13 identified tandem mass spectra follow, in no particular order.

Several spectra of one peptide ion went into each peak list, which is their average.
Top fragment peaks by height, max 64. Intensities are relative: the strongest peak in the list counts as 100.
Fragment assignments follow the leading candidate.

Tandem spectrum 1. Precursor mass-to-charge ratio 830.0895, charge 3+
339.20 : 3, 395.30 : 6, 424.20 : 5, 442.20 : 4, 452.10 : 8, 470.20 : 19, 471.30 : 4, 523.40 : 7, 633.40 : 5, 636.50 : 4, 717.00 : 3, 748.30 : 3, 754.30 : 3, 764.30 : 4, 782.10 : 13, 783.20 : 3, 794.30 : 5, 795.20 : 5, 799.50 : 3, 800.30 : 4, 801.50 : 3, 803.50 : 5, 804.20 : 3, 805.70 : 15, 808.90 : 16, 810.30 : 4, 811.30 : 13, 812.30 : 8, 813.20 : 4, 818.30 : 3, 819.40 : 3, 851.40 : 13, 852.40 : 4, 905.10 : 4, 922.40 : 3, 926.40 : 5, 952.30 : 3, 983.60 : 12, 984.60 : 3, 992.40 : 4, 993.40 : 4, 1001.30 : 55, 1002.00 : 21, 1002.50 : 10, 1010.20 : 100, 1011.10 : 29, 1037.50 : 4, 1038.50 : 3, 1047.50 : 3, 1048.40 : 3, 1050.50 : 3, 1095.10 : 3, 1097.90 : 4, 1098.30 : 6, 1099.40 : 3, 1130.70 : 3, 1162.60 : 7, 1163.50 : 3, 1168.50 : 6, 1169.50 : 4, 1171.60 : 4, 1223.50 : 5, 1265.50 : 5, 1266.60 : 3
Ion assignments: y3 +TFK 395.30 | y6 +QIQ 764.30 | y7 +S 851.40 | y8 +W 1037.50 | y10 +NN 1265.50 | y13(2+) +PTV 782.10 | y15(2+) +MD 905.10 | y17(2+) +PL 1010.20 | y19(2+) +GI 1095.10 | y20(2+) +A 1130.70 | b5 470.20 | b8 +PLM 811.30 | b9 +D 926.40 | b12 +PTV 1223.50 | b18(2+) 983.60 | b19(2+) +Q 1047.50 | b4-H2O 339.20 | b5-H2O 452.10 | y17-H2O(2+) or y17-NH3(2+) 1001.30 | b5 isotope 471.30 | b8 isotope 812.30 | y7 isotope 852.40 | y10 isotope 1266.60
Best candidate: EVAGIPLMDPTVNNWSQIQTFK (confident, 99%)
PTMs: none

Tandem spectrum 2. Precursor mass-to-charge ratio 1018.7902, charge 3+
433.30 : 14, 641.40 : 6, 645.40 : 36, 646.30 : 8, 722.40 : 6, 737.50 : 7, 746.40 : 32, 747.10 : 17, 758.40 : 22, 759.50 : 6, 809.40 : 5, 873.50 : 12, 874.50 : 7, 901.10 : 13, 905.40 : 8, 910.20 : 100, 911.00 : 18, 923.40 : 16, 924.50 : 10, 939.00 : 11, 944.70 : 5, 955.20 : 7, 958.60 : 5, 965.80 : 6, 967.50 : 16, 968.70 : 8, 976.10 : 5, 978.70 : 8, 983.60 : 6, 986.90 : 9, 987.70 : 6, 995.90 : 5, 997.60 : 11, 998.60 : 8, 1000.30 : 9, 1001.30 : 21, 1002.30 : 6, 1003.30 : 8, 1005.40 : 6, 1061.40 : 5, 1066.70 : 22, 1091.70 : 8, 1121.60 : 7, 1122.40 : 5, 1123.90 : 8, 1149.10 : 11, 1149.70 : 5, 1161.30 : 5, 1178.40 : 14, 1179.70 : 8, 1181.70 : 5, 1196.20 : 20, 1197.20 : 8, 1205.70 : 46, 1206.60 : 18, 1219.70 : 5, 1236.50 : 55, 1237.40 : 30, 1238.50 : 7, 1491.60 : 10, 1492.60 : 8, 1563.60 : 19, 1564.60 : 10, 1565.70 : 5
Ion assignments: y5 433.30 | y7 +PD 645.40 | y8 +L 758.40 | y9 +D 873.50 | y12 +GTF 1178.40 | y15 +PSE 1491.60 | y15(2+) 746.40 | y18(2+) +PDD 910.20 | y21(2+) +PTD 1066.70 | b7 722.40 | b8 +S 809.40 | b9 +N 923.40 | b12 +PTD 1236.50 | b15 +PDD 1563.60 | b18(2+) +PSE 939.00 | b21(2+) +GTF 1091.70 | b22(2+) +D 1149.10 | b23(2+) +L 1205.70 | y15-H2O(2+) 737.50 | y18-H2O(2+) 901.10 | b9-H2O 905.40 | y19(2+) or b19(2+) 967.50 | y7 isotope 646.30 | y8 isotope 759.50 | b9 isotope 924.50 | b12 isotope 1237.40 | y15 isotope 1492.60 | b15 isotope 1564.60
Best candidate: GDVHSLLSNPTDPDDPSEGTFDLPDGGSGR (probable, 90%)
PTMs: none

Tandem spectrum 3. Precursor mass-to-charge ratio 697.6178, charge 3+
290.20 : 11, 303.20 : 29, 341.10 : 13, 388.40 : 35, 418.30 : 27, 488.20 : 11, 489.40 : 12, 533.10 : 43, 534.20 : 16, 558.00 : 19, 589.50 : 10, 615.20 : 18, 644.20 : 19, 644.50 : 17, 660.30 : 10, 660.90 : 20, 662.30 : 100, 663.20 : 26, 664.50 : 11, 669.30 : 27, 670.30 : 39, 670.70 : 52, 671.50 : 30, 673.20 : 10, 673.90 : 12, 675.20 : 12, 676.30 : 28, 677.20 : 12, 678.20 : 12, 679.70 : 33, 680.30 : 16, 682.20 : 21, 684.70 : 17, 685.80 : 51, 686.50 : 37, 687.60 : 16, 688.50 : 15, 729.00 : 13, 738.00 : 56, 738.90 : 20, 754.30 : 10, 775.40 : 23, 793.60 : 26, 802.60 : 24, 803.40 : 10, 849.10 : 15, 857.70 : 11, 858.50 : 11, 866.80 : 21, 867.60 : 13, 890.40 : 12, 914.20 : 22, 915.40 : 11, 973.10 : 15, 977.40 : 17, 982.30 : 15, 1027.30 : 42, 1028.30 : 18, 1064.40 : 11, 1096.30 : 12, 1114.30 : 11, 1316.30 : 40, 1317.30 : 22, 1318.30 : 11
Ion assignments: y2 +RK 303.20 | y3 +D 418.30 | y5 +ED 662.30 | y6 +L 775.40 | y6(2+) 388.40 | y7 +D 890.40 | y8 +S 977.40 | y8(2+) 489.40 | y9 +S 1064.40 | y10(2+) +L 589.50 | y11(2+) +C(+57.02) 669.30 | y12(2+) +H 738.00 | y13(2+) +E 802.60 | y14(2+) +E 866.80 | b4 488.20 | b6 +EH 754.30 | b7 +C(+57.02) 914.20 | b8 +L 1027.30 | b9 +S 1114.30 | b9(2+) 558.00 | b11 +SD 1316.30 | b16(2+) 973.10 | b3-H2O 341.10 | b9-H2O 1096.30 | y4 or y9(2+) 533.10 | y5 isotope 663.20 | b8 isotope 1028.30 | b11 isotope 1317.30
Best candidate: C(+39.99)SQEEHC(+57.02)LSSDLEDDRK (confident, 99%)
PTMs: cyclised carbamidomethylation on C1 and carbamidomethylation on C7

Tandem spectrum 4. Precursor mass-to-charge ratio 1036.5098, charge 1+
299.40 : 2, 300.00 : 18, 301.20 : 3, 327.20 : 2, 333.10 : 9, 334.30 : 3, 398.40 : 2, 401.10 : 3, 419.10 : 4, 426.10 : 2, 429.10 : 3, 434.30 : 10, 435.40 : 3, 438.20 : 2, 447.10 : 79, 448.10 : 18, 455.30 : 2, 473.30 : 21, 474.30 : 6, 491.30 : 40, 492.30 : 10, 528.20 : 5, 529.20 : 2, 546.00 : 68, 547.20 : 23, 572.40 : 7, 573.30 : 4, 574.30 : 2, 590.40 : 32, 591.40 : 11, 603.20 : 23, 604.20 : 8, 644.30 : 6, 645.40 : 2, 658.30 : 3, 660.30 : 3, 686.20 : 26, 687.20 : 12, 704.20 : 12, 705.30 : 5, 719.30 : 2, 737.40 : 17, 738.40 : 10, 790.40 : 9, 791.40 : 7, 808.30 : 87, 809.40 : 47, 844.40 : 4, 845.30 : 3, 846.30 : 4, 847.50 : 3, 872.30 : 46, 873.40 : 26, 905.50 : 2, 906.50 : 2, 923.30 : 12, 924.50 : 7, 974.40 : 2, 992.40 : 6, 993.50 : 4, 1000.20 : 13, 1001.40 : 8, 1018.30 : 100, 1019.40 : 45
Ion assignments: y2 +WK 333.10 | y3 +T 434.30 | y4 +G 491.30 | y5 +V 590.40 | y6 +F 737.40 | y7 +A 808.30 | y8 +D 923.30 | b3 +(+42.01)-ADA 300.00 | b4 +F 447.10 | b5 +V 546.00 | b6 +G 603.20 | b7 +T 704.20 | y4-H2O 473.30 | y7-H2O 790.40 | b7-H2O 686.20 | b8-H2O 872.30 | p-H2O 1018.30 | y3 isotope 435.40 | b4 isotope 448.10 | y4-H2O isotope 474.30 | y4 isotope 492.30 | y5 isotope 591.40 | b6 isotope 604.20 | b7-H2O isotope 687.20 | b7 isotope 705.30 | y6 isotope 738.40 | y7 isotope 809.40 | b8-H2O isotope 873.40
Best candidate: (+42.01)-ADAFVGTWK (confident, 99%)
PTMs: acetylation on the N-terminus

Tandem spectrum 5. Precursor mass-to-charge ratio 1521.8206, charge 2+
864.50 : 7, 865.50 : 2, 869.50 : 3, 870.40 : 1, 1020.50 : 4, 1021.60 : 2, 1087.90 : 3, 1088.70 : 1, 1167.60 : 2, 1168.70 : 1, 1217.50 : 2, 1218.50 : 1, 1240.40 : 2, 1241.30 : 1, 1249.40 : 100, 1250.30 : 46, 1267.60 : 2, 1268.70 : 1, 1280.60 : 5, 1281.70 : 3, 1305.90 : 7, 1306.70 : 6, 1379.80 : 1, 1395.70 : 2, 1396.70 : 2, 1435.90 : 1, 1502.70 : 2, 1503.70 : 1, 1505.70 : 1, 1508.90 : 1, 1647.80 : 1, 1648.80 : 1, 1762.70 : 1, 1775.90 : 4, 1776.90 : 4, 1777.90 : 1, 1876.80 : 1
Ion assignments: y8 864.50 | y10 +GV 1020.50 | y11 +F 1167.60 | y12 +L 1280.60 | y13 +D 1395.70 | y17 1775.90 | y24(2+) 1249.40 | y25(2+) +L 1305.90 | b8 869.50 | b12 1267.60 | y8 isotope 865.50 | b8 isotope 870.40 | y10 isotope 1021.60 | y11 isotope 1168.70 | b12 isotope 1268.70 | y12 isotope 1281.70 | y13 isotope 1396.70 | y17 isotope 1776.90
Best candidate: ATLFLPPEPGPFPGIIDLFGVGGGLLEYR (probable, 90%)
PTMs: none

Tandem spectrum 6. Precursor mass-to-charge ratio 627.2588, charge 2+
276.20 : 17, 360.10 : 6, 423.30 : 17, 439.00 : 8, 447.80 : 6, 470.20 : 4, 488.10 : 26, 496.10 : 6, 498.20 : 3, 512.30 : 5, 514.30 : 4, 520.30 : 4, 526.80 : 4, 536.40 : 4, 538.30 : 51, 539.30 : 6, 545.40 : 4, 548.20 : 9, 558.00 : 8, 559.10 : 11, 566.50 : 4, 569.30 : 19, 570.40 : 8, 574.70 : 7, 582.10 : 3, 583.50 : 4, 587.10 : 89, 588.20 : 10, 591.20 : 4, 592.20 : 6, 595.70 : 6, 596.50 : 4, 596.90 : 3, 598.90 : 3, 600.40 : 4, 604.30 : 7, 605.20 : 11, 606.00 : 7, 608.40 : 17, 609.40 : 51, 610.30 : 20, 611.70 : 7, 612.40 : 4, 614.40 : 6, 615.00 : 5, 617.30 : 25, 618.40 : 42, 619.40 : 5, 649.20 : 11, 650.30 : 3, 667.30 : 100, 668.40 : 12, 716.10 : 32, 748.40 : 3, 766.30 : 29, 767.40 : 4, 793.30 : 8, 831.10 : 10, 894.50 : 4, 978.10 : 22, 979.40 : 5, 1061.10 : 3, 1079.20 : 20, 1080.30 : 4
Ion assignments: y2 +TR 276.20 | y3 +F 423.30 | y4 +D 538.30 | y5 +E 667.30 | y6 +V 766.30 | y7 +Q 894.50 | y7(2+) 447.80 | y8(2+) +E 512.30 | b3 +C(+39.99)SE 360.10 | b4 +Q 488.10 | b5 +V 587.10 | b6 +E 716.10 | b7 +D 831.10 | b8 +F 978.10 | b9 +T 1079.20 | y5-H2O 649.20 | y6-H2O 748.40 | b4-H2O 470.20 | b5-H2O 569.30 | a5 559.10 | p-H2O(2+) 618.40 | y4 isotope 539.30 | b5-H2O isotope 570.40 | b5 isotope 588.20 | y5 isotope 668.40 | y6 isotope 767.40 | b9 isotope 1080.30
Best candidate: C(+39.99)SEQVEDFTR (confident, 99%)
PTMs: cyclised carbamidomethylation on C1

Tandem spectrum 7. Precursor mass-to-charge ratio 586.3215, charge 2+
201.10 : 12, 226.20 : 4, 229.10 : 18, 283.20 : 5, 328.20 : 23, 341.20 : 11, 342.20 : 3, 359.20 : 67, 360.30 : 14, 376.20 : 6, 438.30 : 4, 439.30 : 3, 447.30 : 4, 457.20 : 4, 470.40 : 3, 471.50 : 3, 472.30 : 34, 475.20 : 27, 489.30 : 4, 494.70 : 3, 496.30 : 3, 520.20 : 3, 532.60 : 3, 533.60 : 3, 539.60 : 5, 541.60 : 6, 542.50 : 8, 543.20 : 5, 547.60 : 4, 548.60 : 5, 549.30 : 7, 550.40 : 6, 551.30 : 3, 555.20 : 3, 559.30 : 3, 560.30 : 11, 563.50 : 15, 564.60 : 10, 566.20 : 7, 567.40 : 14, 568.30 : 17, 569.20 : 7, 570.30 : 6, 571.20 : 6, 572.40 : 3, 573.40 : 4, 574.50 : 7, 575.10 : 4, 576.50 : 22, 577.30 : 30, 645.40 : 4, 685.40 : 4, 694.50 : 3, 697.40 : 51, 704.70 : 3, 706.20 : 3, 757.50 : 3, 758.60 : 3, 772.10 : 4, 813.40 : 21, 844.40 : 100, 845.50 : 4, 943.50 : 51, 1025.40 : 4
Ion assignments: y3 +PDK 359.20 | y6 +LPQ 697.40 | y7 +F 844.40 | y8 +V 943.50 | y8(2+) 472.30 | b2 +DI 229.10 | b3 +V 328.20 | b4 +F 475.20 | b6 +LP 685.40 | b7 +Q 813.40 | y3-H2O 341.20 | y5-H2O 566.20 | b4-H2O 457.20 | a2 201.10 | a4 447.30 | a5 560.30 | p-H2O(2+) 577.30 | y3 isotope 360.30 | y7 isotope 845.50
Best candidate: DIVFLPQPDK (confident, 99%)
PTMs: none

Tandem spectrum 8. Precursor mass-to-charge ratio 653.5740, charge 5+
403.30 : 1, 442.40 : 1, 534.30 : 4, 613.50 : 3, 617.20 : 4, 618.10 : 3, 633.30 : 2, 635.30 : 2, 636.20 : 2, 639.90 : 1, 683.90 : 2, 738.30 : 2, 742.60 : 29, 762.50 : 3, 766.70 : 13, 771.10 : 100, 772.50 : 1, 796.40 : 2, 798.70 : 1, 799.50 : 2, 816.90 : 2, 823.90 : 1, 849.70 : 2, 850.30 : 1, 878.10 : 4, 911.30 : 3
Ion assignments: y4 534.30 | y5 +V 633.30 | y12(2+) 742.60 | y13(2+) +L 799.50 | b23(3+) 878.10
Best candidate: ALNPTVFKAILKKLELSKFQPTYVMMPR (probable, 90%)
PTMs: none

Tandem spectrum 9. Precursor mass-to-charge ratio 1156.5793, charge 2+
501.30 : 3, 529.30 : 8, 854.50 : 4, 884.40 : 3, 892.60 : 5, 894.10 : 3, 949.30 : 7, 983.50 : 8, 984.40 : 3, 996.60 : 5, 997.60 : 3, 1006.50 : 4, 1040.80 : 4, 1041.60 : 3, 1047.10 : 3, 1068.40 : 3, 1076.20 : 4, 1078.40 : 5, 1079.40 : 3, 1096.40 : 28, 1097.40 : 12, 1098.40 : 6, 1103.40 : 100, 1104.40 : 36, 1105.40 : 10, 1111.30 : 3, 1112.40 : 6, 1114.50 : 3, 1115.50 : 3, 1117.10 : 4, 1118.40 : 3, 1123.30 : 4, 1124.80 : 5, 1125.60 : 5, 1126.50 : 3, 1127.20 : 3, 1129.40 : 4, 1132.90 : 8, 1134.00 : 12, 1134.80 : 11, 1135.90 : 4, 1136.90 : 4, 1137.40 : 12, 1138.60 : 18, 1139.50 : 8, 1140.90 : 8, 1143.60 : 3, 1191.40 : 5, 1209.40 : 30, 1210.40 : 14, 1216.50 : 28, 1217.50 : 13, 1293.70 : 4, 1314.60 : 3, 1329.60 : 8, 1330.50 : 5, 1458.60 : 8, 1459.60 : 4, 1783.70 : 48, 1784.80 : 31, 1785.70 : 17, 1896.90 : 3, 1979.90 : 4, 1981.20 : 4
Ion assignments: y9 949.30 | y10 +G 1006.50 | y11 +P 1103.40 | y12 +L 1216.50 | y13 +I 1329.60 | y14 +E 1458.60 | y17 +PDL 1783.70 | y18 +L 1896.90 | b5 529.30 | b8 +PDL 854.50 | b9 +E 983.50 | b10 +I 1096.40 | b11 +L 1209.40 | b19 1979.90 | b10-H2O 1078.40 | b11-H2O 1191.40 | a5 501.30 | a10 1068.40 | b9 isotope 984.40 | b10-H2O isotope 1079.40 | b10 isotope 1097.40 | y11 isotope 1104.40 | b11 isotope 1210.40 | y12 isotope 1217.50 | y13 isotope 1330.50 | y14 isotope 1459.60 | y17 isotope 1784.80
Best candidate: AC(+57.02)ALLPDLEILPGGDMAEIGEK (confident, 99%)
PTMs: carbamidomethylation on C2

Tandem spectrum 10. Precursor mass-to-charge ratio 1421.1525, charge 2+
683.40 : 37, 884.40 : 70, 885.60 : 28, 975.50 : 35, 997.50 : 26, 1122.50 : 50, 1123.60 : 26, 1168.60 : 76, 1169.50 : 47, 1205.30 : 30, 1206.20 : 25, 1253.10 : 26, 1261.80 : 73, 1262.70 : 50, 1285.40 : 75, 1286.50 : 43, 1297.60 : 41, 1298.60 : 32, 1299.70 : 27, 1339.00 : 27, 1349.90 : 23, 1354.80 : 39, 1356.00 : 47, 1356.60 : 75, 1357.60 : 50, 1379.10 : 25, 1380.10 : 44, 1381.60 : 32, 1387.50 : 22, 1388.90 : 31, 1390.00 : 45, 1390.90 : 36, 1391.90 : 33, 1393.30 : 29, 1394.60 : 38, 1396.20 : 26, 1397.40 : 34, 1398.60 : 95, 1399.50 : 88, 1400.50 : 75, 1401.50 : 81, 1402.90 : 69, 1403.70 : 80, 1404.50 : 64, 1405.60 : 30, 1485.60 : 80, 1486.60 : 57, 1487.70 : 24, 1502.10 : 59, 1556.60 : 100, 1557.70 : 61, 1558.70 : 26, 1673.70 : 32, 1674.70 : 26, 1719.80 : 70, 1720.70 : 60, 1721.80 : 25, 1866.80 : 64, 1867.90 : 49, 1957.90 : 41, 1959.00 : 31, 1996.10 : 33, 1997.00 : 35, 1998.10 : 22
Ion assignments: y7 884.40 | y8 +I 997.50 | y10 +GN 1168.60 | y11 +E 1297.60 | y12 +T 1398.60 | y13 +S 1485.60 | y14 +A 1556.60 | y15 +Y 1719.80 | y16 +F 1866.80 | y20(2+) 1205.30 | y21(2+) +I 1261.80 | b6 683.40 | b8 +YE 975.50 | b9 +F 1122.50 | b11 +YA 1356.60 | b14 +STE 1673.70 | b17 +GNI 1957.90 | y7 isotope 885.60 | b9 isotope 1123.60 | y10 isotope 1169.50 | y11 isotope 1298.60 | b11 isotope 1357.60 | y12 isotope 1399.50 | y13 isotope 1486.60 | y14 isotope 1557.70 | b14 isotope 1674.70 | y15 isotope 1720.70 | y16 isotope 1867.90 | b17 isotope 1959.00
Best candidate: FGDIHIYEFYASTEGNIGFMNYPR (confident, 99%)
PTMs: none

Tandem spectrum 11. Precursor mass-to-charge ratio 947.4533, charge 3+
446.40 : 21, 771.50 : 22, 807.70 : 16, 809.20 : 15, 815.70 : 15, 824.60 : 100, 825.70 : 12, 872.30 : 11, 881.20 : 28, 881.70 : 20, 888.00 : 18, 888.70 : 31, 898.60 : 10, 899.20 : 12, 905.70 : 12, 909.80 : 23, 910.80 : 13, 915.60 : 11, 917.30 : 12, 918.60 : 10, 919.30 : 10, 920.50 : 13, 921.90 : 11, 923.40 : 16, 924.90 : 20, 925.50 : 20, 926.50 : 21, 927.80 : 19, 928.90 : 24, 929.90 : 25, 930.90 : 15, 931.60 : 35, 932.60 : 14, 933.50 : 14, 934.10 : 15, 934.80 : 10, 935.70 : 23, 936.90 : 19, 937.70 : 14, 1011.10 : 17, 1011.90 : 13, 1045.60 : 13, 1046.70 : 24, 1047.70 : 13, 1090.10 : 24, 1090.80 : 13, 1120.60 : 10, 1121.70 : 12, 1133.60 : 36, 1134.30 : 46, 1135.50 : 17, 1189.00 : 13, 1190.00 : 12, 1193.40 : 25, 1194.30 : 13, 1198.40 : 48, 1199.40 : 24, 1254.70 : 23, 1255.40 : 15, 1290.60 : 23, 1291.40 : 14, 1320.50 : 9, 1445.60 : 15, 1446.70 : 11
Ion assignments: y8 931.60 | y9 +N 1045.60 | y14(2+) 824.60 | y15(2+) +L 881.20 | y17(2+) +FL 1011.10 | y18(2+) +A 1046.70 | y19(2+) +S 1090.10 | y20(2+) +S 1133.60 | y21(2+) +E 1198.40 | y22(2+) +L 1254.70 | b4 446.40 | b16(2+) 898.60 | b12 or y23(2+) 1290.60 | y8 isotope 932.60
Best candidate: C(+57.02)TALESSAFLLPHRPDNIESC(+57.02)THGK (confident, 99%)
PTMs: carbamidomethylation on C1 and carbamidomethylation on C21

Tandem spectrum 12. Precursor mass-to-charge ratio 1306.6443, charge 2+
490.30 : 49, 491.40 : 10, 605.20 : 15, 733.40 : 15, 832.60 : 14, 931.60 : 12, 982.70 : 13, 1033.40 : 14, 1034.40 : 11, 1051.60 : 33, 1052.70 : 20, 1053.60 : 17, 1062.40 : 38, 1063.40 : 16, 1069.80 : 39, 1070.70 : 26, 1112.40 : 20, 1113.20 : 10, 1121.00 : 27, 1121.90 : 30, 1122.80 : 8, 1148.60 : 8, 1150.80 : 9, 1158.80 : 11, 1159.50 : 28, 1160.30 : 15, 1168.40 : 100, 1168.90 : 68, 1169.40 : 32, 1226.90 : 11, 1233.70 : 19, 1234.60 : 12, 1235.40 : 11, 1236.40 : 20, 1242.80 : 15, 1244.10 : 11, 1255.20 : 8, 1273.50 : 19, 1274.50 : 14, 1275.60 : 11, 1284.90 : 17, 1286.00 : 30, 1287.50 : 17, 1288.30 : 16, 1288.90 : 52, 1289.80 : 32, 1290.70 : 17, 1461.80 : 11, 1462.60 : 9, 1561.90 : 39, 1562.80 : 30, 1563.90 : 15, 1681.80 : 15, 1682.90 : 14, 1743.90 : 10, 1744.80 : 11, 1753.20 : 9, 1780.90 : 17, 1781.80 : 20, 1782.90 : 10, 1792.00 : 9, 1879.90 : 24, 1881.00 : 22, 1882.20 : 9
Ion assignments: y4 490.30 | y5 +D 605.20 | y6 +K 733.40 | y8 +VV 931.60 | y13 1561.90 | y15 +TE 1792.00 | b12 1051.60 | b13 +P 1148.60 | b17 1681.80 | b18 +V 1780.90 | b19 +V 1879.90 | b21(2+) +KD 1062.40 | b23(2+) +PD 1168.40 | b24(2+) +M 1233.70 | y4 isotope 491.40 | b12 isotope 1052.70 | y13 isotope 1562.80 | b17 isotope 1682.90 | b18 isotope 1781.80 | b19 isotope 1881.00
Best candidate: AAGTAPSGAHTEPWTFVVVKDPDMK (confident, 99%)
PTMs: none

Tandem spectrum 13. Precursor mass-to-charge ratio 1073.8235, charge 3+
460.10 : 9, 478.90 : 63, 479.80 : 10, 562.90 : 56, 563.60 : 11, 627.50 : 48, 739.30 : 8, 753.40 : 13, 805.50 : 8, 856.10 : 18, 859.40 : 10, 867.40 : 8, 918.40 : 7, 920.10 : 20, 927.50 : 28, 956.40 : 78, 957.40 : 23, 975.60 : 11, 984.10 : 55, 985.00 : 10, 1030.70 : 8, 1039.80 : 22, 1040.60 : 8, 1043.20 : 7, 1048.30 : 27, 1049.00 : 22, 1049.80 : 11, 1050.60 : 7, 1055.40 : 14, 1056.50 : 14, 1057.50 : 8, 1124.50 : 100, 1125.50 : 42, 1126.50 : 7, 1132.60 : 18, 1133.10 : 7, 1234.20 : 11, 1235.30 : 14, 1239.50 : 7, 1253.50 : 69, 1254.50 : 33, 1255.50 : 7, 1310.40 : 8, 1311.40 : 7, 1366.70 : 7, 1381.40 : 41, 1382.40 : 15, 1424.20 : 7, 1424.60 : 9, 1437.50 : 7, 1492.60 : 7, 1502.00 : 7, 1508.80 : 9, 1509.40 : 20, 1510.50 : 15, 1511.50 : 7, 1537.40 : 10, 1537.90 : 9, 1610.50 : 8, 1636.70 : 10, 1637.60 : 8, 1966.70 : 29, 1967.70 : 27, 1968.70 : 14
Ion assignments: y8 859.40 | y9 +P 956.40 | y9(2+) 478.90 | y11 +PA 1124.50 | y11(2+) 562.90 | y12 +E 1253.50 | y12(2+) 627.50 | y13 +I 1366.70 | y17(2+) 856.10 | y19(2+) +GA 920.10 | y22(2+) +EAA 1055.40 | y26(2+) 1234.20 | y30(2+) 1424.60 | b5 460.10 | b8 +PPV 753.40 | b9 +N 867.40 | b13 1239.50 | b14 +A 1310.40 | b15 +A 1381.40 | b17 +GA 1509.40 | b18 +T 1610.50 | b21(2+) +GDA 927.50 | b22 +I 1966.70 | b22(2+) 984.10 | b23(2+) +E 1048.30 | b25(2+) +PA 1132.60 | b32(2+) 1502.00 | b33(2+) +A 1537.40 | b21-H2O(2+) 918.40 | y16(2+) or b18(2+) 805.50 | y9 isotope 957.40 | y11 isotope 1125.50 | y12 isotope 1254.50 | b14 isotope 1311.40 | b15 isotope 1382.40 | b17 isotope 1510.50 | b22 isotope 1967.70
Best candidate: GEGESPPVNGADEAAGATGDAIEPAPPSQEAEAK (probable, 90%)
PTMs: none

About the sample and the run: The specimen is from Rattus norvegicus. Fragmentation type: CID. Expect fragment mass errors of up to 0.5 m/z.